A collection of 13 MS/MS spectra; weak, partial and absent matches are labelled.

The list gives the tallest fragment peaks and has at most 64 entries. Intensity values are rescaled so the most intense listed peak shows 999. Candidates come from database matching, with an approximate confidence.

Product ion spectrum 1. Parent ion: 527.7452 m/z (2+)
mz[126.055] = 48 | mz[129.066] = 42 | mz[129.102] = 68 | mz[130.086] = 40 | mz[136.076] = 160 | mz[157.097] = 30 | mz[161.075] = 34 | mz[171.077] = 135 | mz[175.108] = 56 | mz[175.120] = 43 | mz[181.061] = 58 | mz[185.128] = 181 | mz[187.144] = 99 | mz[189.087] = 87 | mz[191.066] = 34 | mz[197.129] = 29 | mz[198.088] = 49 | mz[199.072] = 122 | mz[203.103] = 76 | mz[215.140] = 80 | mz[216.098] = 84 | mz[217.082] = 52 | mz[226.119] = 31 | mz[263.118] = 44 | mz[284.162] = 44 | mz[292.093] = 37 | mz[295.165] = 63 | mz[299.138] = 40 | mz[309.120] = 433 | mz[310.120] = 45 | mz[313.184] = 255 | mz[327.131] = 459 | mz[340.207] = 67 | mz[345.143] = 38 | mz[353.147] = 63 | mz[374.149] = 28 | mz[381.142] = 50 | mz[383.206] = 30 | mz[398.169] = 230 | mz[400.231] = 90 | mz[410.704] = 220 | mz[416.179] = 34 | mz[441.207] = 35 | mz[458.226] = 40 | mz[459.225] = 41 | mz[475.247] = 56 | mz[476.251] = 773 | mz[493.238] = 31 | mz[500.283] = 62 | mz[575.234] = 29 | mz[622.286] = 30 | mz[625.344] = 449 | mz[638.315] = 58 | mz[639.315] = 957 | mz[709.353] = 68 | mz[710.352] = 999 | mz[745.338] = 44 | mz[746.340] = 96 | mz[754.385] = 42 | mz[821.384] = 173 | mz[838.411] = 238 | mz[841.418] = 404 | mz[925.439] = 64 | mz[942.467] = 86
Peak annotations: 185.128 = y1 +R[+10.0083]; 313.184 = y2 +Q; 476.251 = y3 +Y; 639.315 = y4 +Y; 710.352 = y5 +A; 838.411 = y6 +Q; 925.439 = y7 +S; 217.082 = b2 +ES; 345.143 = b3 +Q; 416.179 = b4 +A; 459.225 = y3-NH3; 622.286 = y4-NH3; 821.384 = y6-NH3; 199.072 = b2-H2O; 327.131 = b3-H2O; 398.169 = b4-H2O; 189.087 = a2; 198.088 = internal SQ-H2O; 216.098 = internal SQ; 136.076 = imm(Y)
Sequences that fit:
1) ESQAYYQR[+10.0083] (99%)

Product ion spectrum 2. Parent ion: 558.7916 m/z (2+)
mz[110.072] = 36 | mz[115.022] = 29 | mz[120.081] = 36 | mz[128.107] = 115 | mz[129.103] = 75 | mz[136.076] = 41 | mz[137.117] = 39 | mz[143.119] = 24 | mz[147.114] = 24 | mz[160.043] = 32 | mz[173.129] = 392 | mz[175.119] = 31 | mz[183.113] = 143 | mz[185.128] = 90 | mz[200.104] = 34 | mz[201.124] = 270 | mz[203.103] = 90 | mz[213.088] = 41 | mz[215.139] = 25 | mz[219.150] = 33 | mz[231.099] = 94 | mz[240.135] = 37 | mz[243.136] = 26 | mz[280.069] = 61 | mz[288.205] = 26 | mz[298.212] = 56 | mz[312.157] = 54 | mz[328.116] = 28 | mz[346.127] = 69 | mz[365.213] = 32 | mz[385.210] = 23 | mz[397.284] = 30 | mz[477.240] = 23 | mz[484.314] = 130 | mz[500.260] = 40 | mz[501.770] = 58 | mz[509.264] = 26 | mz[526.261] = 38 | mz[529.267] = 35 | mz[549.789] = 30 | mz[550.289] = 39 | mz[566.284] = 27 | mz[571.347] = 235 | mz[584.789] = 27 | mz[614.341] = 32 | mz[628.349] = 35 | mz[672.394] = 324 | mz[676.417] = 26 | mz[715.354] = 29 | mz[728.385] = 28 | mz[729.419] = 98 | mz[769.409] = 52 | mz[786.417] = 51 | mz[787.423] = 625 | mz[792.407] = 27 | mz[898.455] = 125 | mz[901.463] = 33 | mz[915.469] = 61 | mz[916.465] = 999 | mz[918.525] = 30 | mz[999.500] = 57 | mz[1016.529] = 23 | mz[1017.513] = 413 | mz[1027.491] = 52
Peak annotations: 185.128 = y1 +R[+10.0083]; 298.212 = y2 +L; 397.284 = y3 +V; 484.314 = y4 +S; 571.347 = y5 +S; 672.394 = y6 +T; 787.423 = y7 +D; 916.465 = y8 +E; 1017.513 = y9 +T; 509.264 = y9 2+; 201.124 = b2 +VT; 769.409 = y7-H2O; 385.210 = y7-H2O 2+; 898.455 = y8-H2O; 999.500 = y9-H2O; 500.260 = y9-H2O 2+; 183.113 = b2-H2O; 312.157 = b3-H2O; 173.129 = a2; 549.789 = p-H2O 2+; 203.103 = internal TE-CO; 213.088 = internal TE-H2O; 231.099 = internal TE; 328.116 = internal TED-H2O; 346.127 = internal TED; 550.289 = p-H2O 2+ M+1
Sequences that fit:
1) VTEDTSSVLR[+10.0083] (99%)

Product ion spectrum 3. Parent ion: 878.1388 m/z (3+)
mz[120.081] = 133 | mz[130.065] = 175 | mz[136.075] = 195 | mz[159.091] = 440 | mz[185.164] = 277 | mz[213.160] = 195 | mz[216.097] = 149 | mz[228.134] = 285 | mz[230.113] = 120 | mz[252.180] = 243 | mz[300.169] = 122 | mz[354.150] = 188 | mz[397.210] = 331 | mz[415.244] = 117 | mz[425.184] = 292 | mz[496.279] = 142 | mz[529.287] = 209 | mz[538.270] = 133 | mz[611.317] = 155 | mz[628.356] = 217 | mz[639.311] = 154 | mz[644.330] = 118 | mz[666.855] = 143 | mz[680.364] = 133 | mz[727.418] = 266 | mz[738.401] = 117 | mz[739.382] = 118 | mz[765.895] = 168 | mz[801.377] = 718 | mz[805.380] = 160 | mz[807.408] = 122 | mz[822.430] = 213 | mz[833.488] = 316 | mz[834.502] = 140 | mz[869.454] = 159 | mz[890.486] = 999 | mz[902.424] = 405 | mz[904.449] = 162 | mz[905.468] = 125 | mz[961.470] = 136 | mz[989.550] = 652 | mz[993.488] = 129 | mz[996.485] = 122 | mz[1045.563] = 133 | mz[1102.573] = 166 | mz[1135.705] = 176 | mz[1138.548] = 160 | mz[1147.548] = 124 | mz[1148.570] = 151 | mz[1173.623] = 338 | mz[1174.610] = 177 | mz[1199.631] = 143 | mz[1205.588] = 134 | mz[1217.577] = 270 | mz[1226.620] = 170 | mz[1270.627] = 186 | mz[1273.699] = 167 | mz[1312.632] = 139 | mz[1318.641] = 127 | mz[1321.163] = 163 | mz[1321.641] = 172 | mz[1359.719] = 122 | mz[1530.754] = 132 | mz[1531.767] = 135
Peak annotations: 252.180 = y2 +PK[+8.0142]; 415.244 = y3 +Y; 529.287 = y4 +N; 628.356 = y5 +V; 727.418 = y6 +V; 890.486 = y7 +Y; 989.550 = y8 +V; 1273.699 = y11 +GNL; 213.160 = b2 +LV; 833.488 = b8; 1045.563 = b10 +PD; 1173.623 = b12 +AG; 1359.719 = b13 +W; 680.364 = b13 2+; 1530.754 = b15 +GN; 765.895 = b15 2+; 822.430 = b16 2+ +L; 611.317 = y5-NH3; 185.164 = a2; 228.134 = internal NL; 136.075 = imm(Y); 159.091 = imm(W); 1531.767 = b15 M+1
Sequences that fit:
1) LVEGILHAPDAGWGNLVYVVNYPK[+8.0142] (99%)

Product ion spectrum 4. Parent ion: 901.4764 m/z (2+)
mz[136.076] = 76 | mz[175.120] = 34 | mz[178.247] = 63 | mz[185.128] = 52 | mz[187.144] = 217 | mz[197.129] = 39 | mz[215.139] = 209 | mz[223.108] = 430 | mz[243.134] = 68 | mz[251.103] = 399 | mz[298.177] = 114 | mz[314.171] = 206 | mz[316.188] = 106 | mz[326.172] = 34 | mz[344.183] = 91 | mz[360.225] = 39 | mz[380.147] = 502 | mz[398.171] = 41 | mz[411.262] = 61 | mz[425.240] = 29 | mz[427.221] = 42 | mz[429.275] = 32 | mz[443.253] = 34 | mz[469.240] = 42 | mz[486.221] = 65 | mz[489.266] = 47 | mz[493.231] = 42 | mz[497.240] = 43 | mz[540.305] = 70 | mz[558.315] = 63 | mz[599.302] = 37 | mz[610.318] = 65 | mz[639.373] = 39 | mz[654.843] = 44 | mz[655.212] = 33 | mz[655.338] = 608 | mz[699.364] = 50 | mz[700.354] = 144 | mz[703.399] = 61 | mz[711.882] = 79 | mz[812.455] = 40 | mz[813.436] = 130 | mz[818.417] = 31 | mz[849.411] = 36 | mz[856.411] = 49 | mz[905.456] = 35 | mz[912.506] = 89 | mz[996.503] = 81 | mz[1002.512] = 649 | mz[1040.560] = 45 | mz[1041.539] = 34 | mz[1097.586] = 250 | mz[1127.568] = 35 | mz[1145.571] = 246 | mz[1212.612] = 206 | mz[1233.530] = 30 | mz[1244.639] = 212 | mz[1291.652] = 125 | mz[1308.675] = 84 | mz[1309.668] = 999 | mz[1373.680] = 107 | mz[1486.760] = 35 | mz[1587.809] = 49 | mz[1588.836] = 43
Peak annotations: 360.225 = y3 +NVK; 489.266 = y4 +E; 703.399 = y6 +TI; 818.417 = y7 +D; 905.456 = y8 +S; 1002.512 = y9 +P; 1145.571 = y10 +E[+14.0157]; 1244.639 = y11 +V; 1373.680 = y12 +E; 1486.760 = y13 +L; 1587.809 = y14 +T; 215.139 = b2 +TI; 316.188 = b3 +T; 429.275 = b4 +L; 558.315 = b5 +E; 1127.568 = y10-H2O; 197.129 = b2-H2O; 298.177 = b3-H2O; 411.262 = b4-H2O; 540.305 = b5-H2O; 639.373 = b6-H2O; 187.144 = a2; 326.172 = internal TLE-H2O; 344.183 = internal TLE; 427.221 = internal VE[+14.0157]PS; 443.253 = internal TLEV
Sequences that fit:
1) TITLEVE[+14.0157]PSDTIENVK (90%)

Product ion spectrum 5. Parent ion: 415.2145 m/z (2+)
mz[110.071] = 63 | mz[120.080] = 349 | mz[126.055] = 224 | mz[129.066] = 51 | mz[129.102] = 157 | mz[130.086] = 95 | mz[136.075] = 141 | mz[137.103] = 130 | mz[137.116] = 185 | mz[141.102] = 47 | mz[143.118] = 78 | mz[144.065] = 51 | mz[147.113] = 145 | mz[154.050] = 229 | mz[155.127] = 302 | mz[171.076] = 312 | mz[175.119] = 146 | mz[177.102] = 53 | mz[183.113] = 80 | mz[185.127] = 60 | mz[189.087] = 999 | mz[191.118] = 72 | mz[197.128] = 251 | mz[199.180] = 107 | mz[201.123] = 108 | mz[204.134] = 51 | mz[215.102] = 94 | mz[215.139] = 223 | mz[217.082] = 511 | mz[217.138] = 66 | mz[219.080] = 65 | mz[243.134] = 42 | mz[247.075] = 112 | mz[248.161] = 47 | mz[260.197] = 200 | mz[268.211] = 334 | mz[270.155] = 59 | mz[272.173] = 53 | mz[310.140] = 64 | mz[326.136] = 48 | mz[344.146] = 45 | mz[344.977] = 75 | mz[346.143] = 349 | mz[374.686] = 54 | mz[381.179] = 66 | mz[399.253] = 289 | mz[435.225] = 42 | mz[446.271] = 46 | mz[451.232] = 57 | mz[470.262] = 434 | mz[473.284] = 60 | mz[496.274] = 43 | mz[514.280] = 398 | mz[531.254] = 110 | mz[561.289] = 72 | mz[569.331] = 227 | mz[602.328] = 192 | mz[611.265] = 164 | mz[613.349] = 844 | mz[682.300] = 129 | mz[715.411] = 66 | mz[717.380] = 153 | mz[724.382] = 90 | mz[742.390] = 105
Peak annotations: 155.127 = y1 +K[+8.0142]; 268.211 = y2 +L; 399.253 = y3 +M; 514.280 = y4 +D; 613.349 = y5 +V; 742.390 = y6 +E; 217.082 = b2 +SE; 137.116 = y1-H2O; 496.274 = y4-H2O; 724.382 = y6-H2O; 189.087 = a2; 326.136 = internal EVD-H2O; 344.146 = internal EVD; 346.143 = internal VDM
Sequences that fit:
1) SEVDMLK[+8.0142] (99%)

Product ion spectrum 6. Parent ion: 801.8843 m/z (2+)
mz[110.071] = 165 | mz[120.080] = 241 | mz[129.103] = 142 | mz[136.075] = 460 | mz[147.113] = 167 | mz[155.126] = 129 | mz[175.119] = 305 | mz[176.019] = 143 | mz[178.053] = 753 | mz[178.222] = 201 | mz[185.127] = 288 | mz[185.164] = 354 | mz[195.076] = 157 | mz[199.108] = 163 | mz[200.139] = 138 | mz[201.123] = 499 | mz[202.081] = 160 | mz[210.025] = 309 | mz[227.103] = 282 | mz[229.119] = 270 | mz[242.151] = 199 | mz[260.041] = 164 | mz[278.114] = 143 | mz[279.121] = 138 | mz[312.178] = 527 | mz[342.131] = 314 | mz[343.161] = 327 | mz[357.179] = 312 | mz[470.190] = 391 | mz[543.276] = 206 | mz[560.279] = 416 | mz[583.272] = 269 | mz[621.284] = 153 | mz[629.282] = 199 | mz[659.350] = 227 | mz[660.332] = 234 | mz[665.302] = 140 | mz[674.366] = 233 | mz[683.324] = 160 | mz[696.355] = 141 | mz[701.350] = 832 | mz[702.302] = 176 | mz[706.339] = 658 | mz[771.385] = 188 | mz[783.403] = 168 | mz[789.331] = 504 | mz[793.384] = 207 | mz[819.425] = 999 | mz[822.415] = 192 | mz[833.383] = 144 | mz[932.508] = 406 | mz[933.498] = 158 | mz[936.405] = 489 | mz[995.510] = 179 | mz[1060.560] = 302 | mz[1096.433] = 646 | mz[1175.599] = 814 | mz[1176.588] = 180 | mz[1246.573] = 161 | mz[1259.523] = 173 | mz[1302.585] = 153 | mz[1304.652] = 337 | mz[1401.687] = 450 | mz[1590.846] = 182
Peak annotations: 185.127 = y1 +R[+10.0083]; 543.276 = y4 +QTE; 706.339 = y5 +Y; 819.425 = y6 +L; 932.508 = y7 +I; 1060.560 = y8 +Q; 1175.599 = y9 +D; 1401.687 = y11 +PE; 701.350 = y11 2+; 202.081 = b2 +SN; 342.131 = internal PED; 357.179 = internal DQI; 470.190 = internal PEDQ; 583.272 = internal PEDQI; 696.355 = internal PEDQIL; 136.075 = imm(Y)
Sequences that fit:
1) SNPEDQILYQTER[+10.0083] (99%)

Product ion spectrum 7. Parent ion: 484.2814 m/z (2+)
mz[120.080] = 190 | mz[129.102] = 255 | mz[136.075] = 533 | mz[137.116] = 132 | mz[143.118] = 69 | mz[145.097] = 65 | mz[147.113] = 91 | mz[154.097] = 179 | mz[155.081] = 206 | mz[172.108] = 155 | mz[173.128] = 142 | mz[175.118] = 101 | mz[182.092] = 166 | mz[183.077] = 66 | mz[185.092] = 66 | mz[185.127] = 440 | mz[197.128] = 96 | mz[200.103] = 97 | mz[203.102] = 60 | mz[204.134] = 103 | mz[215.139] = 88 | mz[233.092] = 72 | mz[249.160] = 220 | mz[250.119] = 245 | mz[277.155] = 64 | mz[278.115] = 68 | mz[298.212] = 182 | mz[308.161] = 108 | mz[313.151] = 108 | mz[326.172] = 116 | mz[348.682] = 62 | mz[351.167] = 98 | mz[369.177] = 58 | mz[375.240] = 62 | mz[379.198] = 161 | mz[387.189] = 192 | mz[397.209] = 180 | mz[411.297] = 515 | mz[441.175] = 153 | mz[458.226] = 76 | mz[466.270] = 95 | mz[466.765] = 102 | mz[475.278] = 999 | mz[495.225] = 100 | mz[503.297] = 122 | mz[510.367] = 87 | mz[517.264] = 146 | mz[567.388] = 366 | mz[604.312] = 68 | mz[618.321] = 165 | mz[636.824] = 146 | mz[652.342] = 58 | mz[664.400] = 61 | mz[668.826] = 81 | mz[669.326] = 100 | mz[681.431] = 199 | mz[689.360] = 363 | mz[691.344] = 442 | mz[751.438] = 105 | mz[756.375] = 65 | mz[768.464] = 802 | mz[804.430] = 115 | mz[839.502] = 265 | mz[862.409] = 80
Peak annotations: 185.127 = y1 +R[+10.0083]; 298.212 = y2 +I; 411.297 = y3 +L; 510.367 = y4 +V; 567.388 = y5 +G; 681.431 = y6 +N; 768.464 = y7 +S; 839.502 = y8 +A; 200.103 = b2 +QA; 664.400 = y6-NH3; 751.438 = y7-NH3; 182.092 = b2-H2O; 183.077 = b2-NH3; 441.175 = b5-NH3; 652.342 = b7-H2O; 172.108 = a2; 475.278 = p-H2O 2+
Sequences that fit:
1) QASNGVLIR[+10.0083] (99%)

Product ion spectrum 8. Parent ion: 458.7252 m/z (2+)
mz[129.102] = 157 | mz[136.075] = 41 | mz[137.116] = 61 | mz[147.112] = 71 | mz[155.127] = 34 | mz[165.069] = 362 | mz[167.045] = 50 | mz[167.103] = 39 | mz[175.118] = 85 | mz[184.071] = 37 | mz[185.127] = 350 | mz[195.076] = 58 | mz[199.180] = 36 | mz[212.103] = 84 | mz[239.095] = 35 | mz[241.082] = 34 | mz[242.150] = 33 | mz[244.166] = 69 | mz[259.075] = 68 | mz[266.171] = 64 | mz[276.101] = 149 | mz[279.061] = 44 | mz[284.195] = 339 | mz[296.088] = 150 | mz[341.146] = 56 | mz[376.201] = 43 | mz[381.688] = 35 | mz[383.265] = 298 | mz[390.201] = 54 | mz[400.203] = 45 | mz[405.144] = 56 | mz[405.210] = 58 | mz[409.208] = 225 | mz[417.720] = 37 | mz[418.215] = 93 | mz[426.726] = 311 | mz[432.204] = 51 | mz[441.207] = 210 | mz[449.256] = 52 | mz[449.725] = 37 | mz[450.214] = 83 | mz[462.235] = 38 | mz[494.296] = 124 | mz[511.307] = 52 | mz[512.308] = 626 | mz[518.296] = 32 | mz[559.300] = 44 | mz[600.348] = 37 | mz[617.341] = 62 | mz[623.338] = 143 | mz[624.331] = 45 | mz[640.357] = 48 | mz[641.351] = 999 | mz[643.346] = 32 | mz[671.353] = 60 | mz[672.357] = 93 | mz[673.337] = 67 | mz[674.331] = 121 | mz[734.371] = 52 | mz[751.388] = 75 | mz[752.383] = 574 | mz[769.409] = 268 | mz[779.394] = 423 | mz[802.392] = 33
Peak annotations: 185.127 = y1 +R[+10.0083]; 284.195 = y2 +V; 383.265 = y3 +V; 512.308 = y4 +E; 641.351 = y5 +E; 769.409 = y6 +Q; 276.101 = b2 +M[+15.9949]Q; 405.144 = b3 +E; 494.296 = y4-H2O; 623.338 = y5-H2O; 752.383 = y6-NH3; 376.201 = y6-H2O 2+; 212.103 = b2-CH4SO; 259.075 = b2-NH3; 341.146 = b3-CH4SO; 426.726 = p-CH4SO 2+; 449.725 = p-H2O 2+; 450.214 = p-NH3 2+
Sequences that fit:
1) M[+15.9949]QEEVVR[+10.0083] (99%)

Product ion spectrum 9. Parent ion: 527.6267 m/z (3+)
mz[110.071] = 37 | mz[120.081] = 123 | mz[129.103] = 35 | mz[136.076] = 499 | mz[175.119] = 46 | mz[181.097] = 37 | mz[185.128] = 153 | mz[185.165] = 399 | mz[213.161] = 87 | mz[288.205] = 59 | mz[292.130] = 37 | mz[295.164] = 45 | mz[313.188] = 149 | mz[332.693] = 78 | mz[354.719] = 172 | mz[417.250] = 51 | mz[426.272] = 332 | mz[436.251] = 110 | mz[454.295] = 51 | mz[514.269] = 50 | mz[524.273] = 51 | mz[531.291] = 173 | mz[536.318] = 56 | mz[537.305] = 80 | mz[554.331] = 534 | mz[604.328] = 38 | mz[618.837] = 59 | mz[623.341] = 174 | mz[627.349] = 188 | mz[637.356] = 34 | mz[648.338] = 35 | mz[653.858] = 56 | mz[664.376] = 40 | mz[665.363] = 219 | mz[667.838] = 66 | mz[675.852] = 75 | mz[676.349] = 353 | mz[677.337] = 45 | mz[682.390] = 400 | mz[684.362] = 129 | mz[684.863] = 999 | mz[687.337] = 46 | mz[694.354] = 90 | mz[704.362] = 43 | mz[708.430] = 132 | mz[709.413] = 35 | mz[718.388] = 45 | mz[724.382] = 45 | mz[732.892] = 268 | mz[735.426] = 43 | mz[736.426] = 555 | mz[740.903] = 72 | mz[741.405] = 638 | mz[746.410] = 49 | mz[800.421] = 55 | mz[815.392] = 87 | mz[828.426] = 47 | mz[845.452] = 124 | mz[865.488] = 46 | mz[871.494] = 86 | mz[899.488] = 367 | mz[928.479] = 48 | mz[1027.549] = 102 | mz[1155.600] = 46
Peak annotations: 185.128 = y1 +R[+10.0083]; 313.188 = y2 +Q; 426.272 = y3 +L; 554.331 = y4 +Q; 682.390 = y5 +Q; 845.452 = y6 +Y; 627.349 = y9 2+ +R[+10.0083]EL; 684.863 = y10 2+ +D; 741.405 = y11 2+ +I; 213.161 = b2 +VI; 623.341 = b5 +DR[+10.0083]E; 736.426 = b6 +L; 899.488 = b7 +Y; 1027.549 = b8 +Q; 1155.600 = b9 +Q; 536.318 = y4-H2O; 537.305 = y4-NH3; 665.363 = y5-NH3; 828.426 = y6-NH3; 618.837 = y9-NH3 2+; 675.852 = y10-H2O 2+; 676.349 = y10-NH3 2+; 732.892 = y11-NH3 2+; 185.165 = a2; 708.430 = a6; 871.494 = a7; 292.130 = internal YQ; 524.273 = internal IDR[+10.0083]E; 136.076 = imm(Y)
Sequences that fit:
1) VIDR[+10.0083]ELYQQLQR[+10.0083] (99%)

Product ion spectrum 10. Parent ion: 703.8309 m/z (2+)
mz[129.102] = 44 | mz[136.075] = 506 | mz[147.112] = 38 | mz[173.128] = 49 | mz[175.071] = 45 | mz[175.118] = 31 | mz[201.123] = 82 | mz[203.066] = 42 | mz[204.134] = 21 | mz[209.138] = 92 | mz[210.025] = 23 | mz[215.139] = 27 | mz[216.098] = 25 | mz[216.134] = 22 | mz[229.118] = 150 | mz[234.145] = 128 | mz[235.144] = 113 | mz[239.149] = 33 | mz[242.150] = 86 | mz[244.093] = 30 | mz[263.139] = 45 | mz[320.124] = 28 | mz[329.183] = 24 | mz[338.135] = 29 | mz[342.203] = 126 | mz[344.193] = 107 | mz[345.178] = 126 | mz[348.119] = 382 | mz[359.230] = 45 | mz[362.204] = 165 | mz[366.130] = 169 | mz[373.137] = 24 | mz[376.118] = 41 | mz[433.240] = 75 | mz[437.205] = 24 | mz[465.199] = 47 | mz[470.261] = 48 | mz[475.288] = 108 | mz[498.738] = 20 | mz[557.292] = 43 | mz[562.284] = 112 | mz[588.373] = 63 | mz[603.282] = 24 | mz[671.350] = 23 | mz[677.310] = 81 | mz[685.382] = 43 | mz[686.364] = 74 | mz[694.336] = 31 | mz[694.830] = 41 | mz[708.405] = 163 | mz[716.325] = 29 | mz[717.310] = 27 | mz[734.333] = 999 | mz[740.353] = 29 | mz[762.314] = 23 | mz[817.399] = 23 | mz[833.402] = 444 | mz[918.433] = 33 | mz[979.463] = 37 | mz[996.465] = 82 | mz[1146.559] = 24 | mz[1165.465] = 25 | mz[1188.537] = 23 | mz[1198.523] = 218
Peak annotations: none made
Sequences that fit: none found

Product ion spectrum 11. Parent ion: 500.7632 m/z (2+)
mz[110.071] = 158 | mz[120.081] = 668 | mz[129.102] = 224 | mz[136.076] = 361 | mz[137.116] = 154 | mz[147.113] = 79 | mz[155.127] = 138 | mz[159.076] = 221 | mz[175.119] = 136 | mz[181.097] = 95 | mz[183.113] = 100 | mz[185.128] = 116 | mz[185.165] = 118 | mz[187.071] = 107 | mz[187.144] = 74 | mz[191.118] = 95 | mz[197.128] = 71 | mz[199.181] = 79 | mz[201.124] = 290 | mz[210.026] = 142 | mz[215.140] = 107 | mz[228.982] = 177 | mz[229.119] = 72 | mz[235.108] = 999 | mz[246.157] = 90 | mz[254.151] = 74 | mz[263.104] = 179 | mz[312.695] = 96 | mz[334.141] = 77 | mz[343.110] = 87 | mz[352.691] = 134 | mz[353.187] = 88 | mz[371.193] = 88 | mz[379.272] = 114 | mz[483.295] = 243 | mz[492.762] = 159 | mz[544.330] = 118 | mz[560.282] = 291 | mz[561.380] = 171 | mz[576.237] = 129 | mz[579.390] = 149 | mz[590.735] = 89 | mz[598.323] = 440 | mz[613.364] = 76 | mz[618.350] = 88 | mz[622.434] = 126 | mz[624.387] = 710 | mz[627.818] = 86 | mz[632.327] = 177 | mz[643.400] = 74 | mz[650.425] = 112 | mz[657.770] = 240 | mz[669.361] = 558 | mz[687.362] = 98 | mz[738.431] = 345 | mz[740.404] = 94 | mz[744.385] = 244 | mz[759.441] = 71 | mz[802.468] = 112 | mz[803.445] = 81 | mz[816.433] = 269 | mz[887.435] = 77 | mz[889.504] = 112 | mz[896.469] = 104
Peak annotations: 155.127 = y1 +K[+8.0142]; 624.387 = y6; 312.695 = y6 2+; 738.431 = y7 +N; 263.104 = b2 +DF; 137.116 = y1-H2O; 235.108 = a2; 371.193 = internal PTAT; 120.081 = imm(F)
Sequences that fit:
1) DFNPTATVK[+8.0142] (30%)

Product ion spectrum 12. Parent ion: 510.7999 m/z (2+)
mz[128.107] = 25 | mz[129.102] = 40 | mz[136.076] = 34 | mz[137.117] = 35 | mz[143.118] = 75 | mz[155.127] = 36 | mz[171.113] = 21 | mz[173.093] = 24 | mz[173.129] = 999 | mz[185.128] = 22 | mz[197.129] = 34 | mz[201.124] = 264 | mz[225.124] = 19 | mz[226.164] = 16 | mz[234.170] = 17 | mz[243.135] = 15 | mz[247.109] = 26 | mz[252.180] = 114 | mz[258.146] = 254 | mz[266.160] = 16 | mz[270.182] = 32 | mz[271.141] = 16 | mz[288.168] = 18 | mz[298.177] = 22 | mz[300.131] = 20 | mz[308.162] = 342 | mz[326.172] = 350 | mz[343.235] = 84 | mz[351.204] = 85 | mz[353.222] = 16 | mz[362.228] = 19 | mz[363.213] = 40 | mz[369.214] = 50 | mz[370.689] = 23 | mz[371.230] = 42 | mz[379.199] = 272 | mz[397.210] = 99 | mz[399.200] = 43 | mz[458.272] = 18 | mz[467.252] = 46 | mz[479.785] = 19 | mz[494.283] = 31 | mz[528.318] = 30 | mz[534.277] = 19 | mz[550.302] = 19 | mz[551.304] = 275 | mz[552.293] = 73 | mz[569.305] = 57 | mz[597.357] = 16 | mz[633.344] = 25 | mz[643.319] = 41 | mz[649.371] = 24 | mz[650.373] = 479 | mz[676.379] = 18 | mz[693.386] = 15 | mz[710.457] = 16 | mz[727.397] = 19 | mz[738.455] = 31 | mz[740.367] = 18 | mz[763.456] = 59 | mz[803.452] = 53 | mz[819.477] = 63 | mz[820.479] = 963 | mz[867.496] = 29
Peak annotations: 155.127 = y1 +K[+8.0142]; 252.180 = y2 +P; 494.283 = y4 +NQ; 551.304 = y5 +G; 650.373 = y6 +V; 763.456 = y7 +I; 820.479 = y8 +G; 201.124 = b2 +TV; 258.146 = b3 +G; 371.230 = b4 +I; 137.117 = y1-H2O; 234.170 = y2-H2O; 362.228 = y3-H2O; 363.213 = y3-NH3; 534.277 = y5-NH3; 633.344 = y6-NH3; 803.452 = y8-NH3; 353.222 = b4-H2O; 173.129 = a2; 343.235 = a4; 143.118 = internal GI-CO; 171.113 = internal GI; 270.182 = internal VGI; 271.141 = internal VGN; 300.131 = internal GNQ; 399.200 = internal VGNQ
Sequences that fit:
1) TVGIVGNQPK[+8.0142] (99%)

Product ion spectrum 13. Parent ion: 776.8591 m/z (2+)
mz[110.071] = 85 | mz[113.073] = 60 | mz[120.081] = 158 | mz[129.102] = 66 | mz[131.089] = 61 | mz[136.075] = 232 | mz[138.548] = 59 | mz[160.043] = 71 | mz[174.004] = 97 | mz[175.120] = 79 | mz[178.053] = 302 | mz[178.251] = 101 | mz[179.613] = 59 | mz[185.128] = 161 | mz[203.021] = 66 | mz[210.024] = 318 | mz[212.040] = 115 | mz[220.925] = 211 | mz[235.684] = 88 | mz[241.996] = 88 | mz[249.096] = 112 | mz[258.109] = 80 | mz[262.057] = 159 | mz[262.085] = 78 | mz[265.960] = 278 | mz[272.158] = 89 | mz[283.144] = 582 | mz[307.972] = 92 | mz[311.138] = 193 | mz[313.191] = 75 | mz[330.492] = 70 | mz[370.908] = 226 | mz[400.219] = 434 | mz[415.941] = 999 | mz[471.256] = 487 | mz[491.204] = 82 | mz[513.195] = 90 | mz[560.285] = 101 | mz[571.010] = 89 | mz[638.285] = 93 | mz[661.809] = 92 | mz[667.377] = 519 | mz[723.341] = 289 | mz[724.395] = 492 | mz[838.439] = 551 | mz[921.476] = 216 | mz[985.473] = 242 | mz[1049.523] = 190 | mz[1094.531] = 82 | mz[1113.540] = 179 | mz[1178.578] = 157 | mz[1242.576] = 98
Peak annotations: 185.128 = y1 +R[+10.0083]; 272.158 = y2 +S; 400.219 = y4 +GA; 471.256 = y5 +A; 667.377 = y7 +PV; 724.395 = y8 +G; 838.439 = y9 +N; 985.473 = y10 +M[+15.9949]; 1113.540 = y11 +Q; 1242.576 = y12 +E; 311.138 = b2 +FY; 921.476 = y10-CH4SO; 1178.578 = y12-CH4SO; 283.144 = a2; 258.109 = internal EQ; 262.085 = internal M[+15.9949]N; 120.081 = imm(F); 136.075 = imm(Y)
Sequences that fit:
1) FYEQM[+15.9949]NGPVAGASR[+10.0083] (99%)

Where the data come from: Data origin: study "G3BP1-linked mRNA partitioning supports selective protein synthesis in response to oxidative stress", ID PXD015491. Source organism: Homo sapiens. SILAC (13C6-Arg, D4-Lys); APEX-G3BP1 or empty-vector APEX biotin-tyramide/H2O2 proximity labelling; streptavidin bead pull-down; light and heavy pull-downs mixed; Orbitrap Fusion Lumos LC-MS/MS. Sample details: strain: PC-3; material: cells; extract: streptavidin pull-down of APEX-biotinylated proteins; silac mix: light empty-vector APEX control and heavy APEX-G3BP1. Digestion: trypsin. Instrument = Orbitrap Fusion Lumos; fragmentation = HCD.